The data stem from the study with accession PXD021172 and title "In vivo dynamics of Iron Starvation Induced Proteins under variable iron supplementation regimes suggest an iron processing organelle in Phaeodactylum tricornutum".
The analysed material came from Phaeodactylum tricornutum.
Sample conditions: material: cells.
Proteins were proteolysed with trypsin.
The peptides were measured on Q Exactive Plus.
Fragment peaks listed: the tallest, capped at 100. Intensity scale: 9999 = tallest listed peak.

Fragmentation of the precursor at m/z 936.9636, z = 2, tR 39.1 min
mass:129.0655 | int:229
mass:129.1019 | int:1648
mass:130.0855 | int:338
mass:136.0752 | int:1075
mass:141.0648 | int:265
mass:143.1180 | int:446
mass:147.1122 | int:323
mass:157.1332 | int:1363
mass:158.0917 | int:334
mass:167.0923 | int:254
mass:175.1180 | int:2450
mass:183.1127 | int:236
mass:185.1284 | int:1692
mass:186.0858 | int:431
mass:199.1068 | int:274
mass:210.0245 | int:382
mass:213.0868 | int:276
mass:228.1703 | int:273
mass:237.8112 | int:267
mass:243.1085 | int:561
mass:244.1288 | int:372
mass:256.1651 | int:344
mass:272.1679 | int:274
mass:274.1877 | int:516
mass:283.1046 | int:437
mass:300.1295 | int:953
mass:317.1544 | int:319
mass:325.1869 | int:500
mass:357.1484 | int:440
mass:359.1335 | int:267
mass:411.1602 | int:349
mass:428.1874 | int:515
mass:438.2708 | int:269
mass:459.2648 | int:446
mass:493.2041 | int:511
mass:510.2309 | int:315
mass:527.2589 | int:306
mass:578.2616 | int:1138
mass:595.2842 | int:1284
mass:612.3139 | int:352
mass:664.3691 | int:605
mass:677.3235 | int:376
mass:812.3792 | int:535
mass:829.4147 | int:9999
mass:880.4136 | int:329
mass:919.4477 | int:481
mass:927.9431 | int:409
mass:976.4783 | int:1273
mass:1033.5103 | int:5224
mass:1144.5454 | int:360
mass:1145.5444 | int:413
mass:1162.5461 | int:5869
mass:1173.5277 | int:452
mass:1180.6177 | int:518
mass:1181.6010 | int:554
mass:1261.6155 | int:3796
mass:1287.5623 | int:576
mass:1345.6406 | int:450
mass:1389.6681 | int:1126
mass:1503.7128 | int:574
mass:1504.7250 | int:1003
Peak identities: 157.1332: a2, 158.0917: y1-NH3, 175.1180: y1, 185.1284: b2, 186.0858: AN internal, 228.1703: a3, 243.1085: NQ internal, 256.1651: b3, 274.1877: y2, 300.1295: ANN internal, 357.1484: NNQ internal, 428.1874: ANNQ internal, 459.2648: y4, 595.2842: b6-NH3, 612.3139: b6, 812.3792: y7-NH3, 829.4147: y7, 880.4136: b9-NH3, 927.9431: parent-H2O^2+, 976.4783: y8, 1033.5103: y9, 1144.5454: y10-H2O, 1145.5444: y10-H2O 13C, 1162.5461: y10, 1261.6155: y11, 1389.6681: y12, 1503.7128: y13, 1504.7250: y13 13C
Top hit: AIANNQVEGFPD[Carbamidomethyl]TGQVR
Confidence in the match: leaning, 70%